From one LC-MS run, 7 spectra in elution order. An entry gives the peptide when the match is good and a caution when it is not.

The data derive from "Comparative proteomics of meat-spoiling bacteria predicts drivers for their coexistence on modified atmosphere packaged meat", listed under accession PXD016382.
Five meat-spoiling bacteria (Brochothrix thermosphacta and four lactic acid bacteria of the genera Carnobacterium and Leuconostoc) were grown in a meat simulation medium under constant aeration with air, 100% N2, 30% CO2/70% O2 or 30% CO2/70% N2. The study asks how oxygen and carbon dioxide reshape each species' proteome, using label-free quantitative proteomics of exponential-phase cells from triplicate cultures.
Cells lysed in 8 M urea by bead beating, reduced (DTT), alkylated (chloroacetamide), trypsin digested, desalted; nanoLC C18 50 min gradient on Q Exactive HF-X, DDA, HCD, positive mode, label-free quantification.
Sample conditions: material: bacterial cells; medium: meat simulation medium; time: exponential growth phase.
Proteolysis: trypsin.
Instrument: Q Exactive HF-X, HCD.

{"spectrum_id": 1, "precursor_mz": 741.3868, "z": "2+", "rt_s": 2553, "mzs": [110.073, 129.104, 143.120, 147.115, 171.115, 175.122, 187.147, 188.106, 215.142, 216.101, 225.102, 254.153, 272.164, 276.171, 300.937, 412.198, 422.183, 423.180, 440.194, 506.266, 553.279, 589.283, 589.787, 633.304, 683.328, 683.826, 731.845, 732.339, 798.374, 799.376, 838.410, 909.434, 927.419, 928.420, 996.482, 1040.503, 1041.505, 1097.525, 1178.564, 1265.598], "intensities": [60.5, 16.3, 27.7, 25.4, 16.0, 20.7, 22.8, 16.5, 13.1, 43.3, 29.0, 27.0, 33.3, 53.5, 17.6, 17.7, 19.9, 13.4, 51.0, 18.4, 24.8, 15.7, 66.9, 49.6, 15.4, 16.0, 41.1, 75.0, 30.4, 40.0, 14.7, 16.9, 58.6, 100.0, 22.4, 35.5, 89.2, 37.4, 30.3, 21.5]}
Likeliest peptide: GITITSAATTAEW(+31.99)K (80%)
Peak assignments: y1-H2O at 129.104, a2 at 143.120, y1 at 147.115, b2 at 171.115, b3-H2O at 254.153, b3 at 272.164, y7 at 838.410, y8 at 909.434, y9 at 996.482, y10 at 1097.525

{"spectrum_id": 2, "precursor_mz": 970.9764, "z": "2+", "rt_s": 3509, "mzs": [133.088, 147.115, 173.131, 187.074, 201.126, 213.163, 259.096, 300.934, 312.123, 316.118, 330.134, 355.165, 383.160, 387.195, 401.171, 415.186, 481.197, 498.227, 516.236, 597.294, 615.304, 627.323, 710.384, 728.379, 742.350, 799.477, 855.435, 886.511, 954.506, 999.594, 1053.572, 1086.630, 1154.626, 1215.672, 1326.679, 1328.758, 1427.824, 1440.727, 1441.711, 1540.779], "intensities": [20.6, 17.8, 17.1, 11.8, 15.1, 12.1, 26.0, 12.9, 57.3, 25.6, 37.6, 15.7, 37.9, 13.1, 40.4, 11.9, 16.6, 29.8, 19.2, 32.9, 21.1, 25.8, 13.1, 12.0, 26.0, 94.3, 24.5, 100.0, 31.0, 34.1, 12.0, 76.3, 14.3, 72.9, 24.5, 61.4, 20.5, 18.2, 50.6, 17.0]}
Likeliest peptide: EEAAVN(+0.98)GDTVVIDFEGFK (99%)
Peak assignments: y1 at 147.115, b2 at 259.096, b3-H2O at 312.123, b3 at 330.134, b4-H2O at 383.160, b4 at 401.171, y5 at 627.323, y6 at 742.350, y7 at 855.435, y8 at 954.506, y9 at 1053.572, y10 at 1154.626, y12 at 1326.679, y13 at 1441.711, y14 at 1540.779

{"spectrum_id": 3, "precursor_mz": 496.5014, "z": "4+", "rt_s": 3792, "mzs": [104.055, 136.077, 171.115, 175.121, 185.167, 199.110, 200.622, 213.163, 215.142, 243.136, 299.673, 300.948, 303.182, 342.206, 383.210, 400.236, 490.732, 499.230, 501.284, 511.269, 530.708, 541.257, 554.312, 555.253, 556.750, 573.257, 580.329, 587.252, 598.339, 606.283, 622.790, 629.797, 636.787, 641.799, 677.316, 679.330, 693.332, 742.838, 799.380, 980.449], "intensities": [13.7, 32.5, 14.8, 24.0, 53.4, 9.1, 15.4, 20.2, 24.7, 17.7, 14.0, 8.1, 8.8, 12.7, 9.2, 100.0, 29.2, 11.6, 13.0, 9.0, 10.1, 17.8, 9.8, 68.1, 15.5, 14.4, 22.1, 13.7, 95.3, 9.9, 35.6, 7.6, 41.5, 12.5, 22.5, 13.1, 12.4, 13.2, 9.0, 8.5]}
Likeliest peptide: VLELMAAVDEYIPTPQR, carrying a calcium ion in place of two protons (+37.947 Da) at an undetermined site (90%)
Peak assignments: imm. M at 104.055, imm. Y at 136.077, AV internal at 171.115, y1 at 175.121, a2 at 185.167, PT internal at 199.110, y3^2+ at 200.622, b2 at 213.163, LE-CO internal at 215.142, LE internal at 243.136, y5^2+ at 299.673, y2 at 303.182, b3 at 342.206, y3-NH3 at 383.210, y3 at 400.236, y4 at 501.284, y5-H2O at 580.329, y5 at 598.339, b9 at 980.449

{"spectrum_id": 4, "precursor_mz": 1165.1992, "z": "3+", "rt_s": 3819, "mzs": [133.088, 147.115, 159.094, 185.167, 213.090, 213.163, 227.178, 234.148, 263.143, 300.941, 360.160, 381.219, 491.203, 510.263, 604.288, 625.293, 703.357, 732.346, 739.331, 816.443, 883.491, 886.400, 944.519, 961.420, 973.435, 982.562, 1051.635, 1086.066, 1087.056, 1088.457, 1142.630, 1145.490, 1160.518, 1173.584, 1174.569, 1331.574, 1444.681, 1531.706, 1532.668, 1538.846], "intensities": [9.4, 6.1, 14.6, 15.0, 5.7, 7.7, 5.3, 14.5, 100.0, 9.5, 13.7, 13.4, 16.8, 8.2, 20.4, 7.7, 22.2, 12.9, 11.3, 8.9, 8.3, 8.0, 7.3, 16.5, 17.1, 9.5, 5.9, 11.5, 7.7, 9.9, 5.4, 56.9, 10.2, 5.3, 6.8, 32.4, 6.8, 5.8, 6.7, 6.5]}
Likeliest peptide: VIPDFMIQGGDPTGTGMGGESLWGDSFNDEFSK isolated at M+2 (85%); else VIPDFMIQ(+0.98)GGDPTGTGMGGESLWGDSFNDEFSK isolated at M+1 (5%)
Peak assignments (best match): y1 at 147.115, imm. W at 159.094, a2 at 185.167, PD internal at 213.090, b2 at 213.163, y2 at 234.148, PDF internal at 360.160, y3 at 381.219, PDFM internal at 491.203, y4 at 510.263, PDFMI internal at 604.288, y5 at 625.293, b6 at 703.357, PDFMIQ internal at 732.346, y6 at 739.331, b7 at 816.443, y7 at 886.400, y8 at 973.435, y9 at 1088.457, y10 at 1145.490, b11 at 1173.584, y11 at 1331.574

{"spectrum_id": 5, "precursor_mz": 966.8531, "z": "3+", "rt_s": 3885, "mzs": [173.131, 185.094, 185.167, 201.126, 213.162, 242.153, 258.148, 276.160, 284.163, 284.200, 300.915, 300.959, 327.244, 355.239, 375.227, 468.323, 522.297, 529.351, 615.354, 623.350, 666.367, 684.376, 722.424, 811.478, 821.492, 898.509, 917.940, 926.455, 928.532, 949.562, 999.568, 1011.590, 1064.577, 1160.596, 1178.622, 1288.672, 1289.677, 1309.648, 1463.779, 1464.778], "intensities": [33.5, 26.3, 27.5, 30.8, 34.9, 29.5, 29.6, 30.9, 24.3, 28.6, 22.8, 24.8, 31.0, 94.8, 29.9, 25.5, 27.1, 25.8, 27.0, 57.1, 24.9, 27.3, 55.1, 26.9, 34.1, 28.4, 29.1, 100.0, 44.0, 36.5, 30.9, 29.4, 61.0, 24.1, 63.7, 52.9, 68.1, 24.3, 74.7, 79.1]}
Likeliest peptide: SLPFGTVLTLPATGSEM(+15.99)NN(+0.98)GAVVTFVEK isolated at M+2 (90%)
Peak assignments: a2 at 173.131, b2 at 201.126, y2-H2O at 258.148, y2 at 276.160, y3 at 375.227, y4 at 522.297, PFGTVL internal at 615.354, y5 at 623.350, b7-H2O at 684.376, y6 at 722.424, y7 at 821.492, b9-H2O at 898.509, y9 at 949.562, b10-H2O at 1011.590, y10 at 1064.577, y11-H2O at 1160.596, y11 at 1178.622

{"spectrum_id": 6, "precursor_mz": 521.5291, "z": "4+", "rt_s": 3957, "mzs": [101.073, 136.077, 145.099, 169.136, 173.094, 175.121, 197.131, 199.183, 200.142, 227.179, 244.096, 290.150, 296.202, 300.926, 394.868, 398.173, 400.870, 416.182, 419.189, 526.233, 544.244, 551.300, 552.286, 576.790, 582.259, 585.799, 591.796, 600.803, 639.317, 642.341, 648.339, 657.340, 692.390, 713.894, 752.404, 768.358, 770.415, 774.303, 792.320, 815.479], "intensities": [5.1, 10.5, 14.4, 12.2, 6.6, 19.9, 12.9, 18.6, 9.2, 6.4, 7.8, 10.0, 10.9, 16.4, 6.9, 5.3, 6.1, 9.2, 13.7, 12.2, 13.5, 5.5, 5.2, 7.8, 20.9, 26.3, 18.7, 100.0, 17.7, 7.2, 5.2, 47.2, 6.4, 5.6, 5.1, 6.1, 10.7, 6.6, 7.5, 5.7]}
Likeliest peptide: unassigned

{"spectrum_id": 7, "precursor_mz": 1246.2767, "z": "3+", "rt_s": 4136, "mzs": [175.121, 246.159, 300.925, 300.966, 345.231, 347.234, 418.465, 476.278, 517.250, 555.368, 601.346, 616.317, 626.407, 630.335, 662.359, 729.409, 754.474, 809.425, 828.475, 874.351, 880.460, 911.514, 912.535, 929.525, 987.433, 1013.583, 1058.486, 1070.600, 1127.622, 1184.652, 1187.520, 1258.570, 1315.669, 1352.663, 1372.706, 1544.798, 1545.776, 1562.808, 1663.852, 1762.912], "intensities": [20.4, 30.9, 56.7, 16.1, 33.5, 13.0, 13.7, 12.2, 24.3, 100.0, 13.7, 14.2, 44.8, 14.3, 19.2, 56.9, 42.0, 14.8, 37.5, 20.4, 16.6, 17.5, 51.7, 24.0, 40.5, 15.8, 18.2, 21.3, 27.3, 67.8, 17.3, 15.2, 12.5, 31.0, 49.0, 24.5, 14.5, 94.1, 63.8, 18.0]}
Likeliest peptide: AAEESEEQIAEALSGADMIFVTAGMGGGTGTGAAPIVAR isolated at M+1 (90%)
Peak assignments: y1 at 175.121, y2 at 246.159, y3 at 345.231, y5 at 555.368, y6 at 626.407, y8 at 754.474, b8 at 874.351, y10 at 912.535, b9 at 987.433, y11 at 1013.583, b10 at 1058.486, y12 at 1070.600, y13 at 1127.622, y14 at 1184.652, b11 at 1187.520, b12 at 1258.570, y16 at 1372.706, y18 at 1544.798